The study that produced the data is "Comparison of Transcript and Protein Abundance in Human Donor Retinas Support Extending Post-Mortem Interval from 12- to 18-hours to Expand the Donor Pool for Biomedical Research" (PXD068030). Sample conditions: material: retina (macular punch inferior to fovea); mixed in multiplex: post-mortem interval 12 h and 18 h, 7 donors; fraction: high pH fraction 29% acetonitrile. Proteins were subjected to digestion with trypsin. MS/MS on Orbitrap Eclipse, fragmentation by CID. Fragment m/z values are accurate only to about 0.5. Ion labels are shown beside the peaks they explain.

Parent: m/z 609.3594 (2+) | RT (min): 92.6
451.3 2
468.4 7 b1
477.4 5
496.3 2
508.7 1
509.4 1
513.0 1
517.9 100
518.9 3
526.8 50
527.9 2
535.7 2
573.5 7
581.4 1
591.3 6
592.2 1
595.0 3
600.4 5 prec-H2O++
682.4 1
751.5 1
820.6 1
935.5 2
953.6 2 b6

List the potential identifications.
[+304.2071]-YLTVATVF [very high, 98%]

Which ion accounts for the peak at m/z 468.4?
At m/z 468.4 the ion is b1, which denotes the first residue (Y), charge 1+.

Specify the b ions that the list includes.
b1 and b6.